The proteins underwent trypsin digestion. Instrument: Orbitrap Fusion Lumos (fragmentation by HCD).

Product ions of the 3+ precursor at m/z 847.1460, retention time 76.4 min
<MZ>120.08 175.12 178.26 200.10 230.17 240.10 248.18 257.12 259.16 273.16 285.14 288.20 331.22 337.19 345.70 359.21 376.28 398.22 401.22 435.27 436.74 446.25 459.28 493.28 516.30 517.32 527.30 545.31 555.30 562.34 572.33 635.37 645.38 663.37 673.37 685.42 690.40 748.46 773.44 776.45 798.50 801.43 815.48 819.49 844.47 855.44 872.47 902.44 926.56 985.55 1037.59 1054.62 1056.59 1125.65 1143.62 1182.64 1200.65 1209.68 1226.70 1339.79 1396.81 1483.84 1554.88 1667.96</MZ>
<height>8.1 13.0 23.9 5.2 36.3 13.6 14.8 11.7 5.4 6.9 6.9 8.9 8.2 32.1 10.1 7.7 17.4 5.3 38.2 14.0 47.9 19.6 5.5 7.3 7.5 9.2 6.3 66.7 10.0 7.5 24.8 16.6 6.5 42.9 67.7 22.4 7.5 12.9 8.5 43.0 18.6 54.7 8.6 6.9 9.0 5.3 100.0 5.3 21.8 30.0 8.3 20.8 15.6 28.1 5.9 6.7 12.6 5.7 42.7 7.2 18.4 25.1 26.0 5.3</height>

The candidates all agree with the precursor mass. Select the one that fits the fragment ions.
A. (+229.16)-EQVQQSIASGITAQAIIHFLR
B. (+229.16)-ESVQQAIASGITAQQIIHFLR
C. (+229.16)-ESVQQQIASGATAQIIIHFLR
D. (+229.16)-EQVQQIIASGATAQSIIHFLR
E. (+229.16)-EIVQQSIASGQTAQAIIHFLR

B fits best. Matched b and y fragment ions: 9 for A, 25 for B, 13 for C, 8 for D and 7 for E.

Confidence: 99%
Labelled peaks: y1 at 175.12 | y2 at 288.20 | y3 at 435.27 | y4 at 572.33 | y5 at 685.42 | y6 at 798.50 | y7 at 926.56 | y8 at 1054.62 | y9 at 1125.65 | y10 at 1226.70 | y11 at 1339.79 | y12 at 1396.81 | y13 at 1483.84 | y14 at 1554.88 | y15 at 1667.96 | b1 at 359.21 | b2 at 446.25 | b3 at 545.31 | b4 at 673.37 | b5 at 801.43 | b6 at 872.47 | b7 at 985.55 | b8 at 1056.59 | b9 at 1143.62 | b10 at 1200.65 | y4-NH3 at 555.30 | y8-NH3 at 1037.59 | y10-NH3 at 1209.68 | y12-NH3++ at 690.40 | b3-H2O at 527.30 | b6-NH3 at 855.44 | b10-H2O at 1182.64 | a1 at 331.22 | a3 at 517.32 | a4 at 645.38 | a5 at 773.44 | a6 at 844.47 | internal QA at 200.10 | internal QQ at 257.12 | internal HF at 285.14 | internal IHF at 398.22 | imm(F) at 120.08 | cleaved tag at 230.17